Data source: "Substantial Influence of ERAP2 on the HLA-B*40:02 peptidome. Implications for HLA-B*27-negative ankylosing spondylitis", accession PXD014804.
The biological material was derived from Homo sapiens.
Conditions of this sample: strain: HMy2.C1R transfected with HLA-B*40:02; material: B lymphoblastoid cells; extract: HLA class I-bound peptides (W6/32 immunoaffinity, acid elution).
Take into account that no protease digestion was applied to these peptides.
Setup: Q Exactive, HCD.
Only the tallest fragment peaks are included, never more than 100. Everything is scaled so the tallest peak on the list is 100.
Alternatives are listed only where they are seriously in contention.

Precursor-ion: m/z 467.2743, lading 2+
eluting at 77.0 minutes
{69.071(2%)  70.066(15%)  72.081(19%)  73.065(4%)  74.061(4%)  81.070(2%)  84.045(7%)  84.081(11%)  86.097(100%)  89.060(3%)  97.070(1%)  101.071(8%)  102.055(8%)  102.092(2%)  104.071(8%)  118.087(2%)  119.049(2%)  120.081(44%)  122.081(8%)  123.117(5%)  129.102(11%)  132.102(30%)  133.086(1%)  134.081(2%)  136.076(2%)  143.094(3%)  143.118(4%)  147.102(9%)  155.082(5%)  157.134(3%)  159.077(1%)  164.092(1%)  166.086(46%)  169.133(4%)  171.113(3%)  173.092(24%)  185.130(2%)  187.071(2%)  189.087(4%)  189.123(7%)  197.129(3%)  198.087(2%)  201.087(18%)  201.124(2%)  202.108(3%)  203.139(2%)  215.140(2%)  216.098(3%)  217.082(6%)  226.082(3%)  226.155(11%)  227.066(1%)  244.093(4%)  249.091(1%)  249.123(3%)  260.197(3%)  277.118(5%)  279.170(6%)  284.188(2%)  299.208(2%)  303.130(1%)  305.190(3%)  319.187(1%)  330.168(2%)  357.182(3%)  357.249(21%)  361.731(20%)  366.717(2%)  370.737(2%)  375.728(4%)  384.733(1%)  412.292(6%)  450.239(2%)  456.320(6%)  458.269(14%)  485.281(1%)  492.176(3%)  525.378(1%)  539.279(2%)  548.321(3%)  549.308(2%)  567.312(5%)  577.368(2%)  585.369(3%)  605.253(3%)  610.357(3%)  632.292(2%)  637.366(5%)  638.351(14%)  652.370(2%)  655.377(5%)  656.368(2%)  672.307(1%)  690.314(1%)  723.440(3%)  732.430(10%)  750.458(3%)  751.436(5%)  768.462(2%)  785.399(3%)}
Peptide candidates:
  QDIKVAIF (confidence 95%)
Modifications: none; Chemical formula: C44H72N10O12; Calculated monoisotopic mass: 932.5331 Da; Bonds covered: 4 of 7; Protein's organism: Homo sapiens; Measured neutral mass: 932.534 Da
Ions assigned: 166.086 [y1]; 279.170 [y2]; 577.368 [y5]; 244.093 [b2]; 655.377 [b6]; 768.462 [b7]; 384.733 [b7++]; 226.082 [b2-H2O]; 227.066 [b2-NH3]; 567.312 [b5-NH3]; 637.366 [b6-H2O]; 638.351 [b6-NH3]; 319.187 [b6-H2O++]; 750.458 [b7-H2O]; 751.436 [b7-NH3]; 375.728 [b7-H2O++]; 101.071 [a1]; 216.098 [a2]; 458.269 [prec-H2O++]; 143.118 [internal VA-CO]; 157.134 [internal AI-CO]; 171.113 [internal VA]; 185.130 [internal AI]; 299.208 [internal KVA]; 412.292 [internal IKVA]; 72.081 [V immonium]; 84.045 [Q-NH3 immonium]; 84.081 [K-NH3 immonium]; 86.097 [L/I immonium]; 120.081 [F immonium]